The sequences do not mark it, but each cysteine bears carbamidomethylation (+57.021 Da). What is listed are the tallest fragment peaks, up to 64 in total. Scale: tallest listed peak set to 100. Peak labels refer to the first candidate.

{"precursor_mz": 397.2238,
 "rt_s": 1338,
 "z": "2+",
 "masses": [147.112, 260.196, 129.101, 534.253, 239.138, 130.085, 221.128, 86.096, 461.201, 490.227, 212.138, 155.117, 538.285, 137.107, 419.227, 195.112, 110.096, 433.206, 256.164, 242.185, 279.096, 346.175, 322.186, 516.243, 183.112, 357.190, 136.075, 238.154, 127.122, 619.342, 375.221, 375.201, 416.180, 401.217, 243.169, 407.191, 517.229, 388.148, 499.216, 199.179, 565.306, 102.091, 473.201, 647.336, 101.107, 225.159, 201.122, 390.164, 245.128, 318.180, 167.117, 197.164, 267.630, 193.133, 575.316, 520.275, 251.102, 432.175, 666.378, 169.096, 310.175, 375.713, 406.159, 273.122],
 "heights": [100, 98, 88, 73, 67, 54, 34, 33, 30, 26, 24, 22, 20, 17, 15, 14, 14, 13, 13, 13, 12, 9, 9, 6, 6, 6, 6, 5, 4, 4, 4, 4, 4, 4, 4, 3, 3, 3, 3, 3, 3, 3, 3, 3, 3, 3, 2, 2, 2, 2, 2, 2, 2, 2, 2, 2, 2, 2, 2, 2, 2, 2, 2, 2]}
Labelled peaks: no ion series assigned
Sequence: not identified
Neutral mass: 792.433 Da

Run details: The sample was taken from Flavobacterium johnsoniae UW101. Recorded for this sample: strain: UW101; material: soluble fraction; extract: SDS-PAGE gel bands, trypsin digest. Digestion enzyme: trypsin. Instrument used: Orbitrap Fusion Lumos.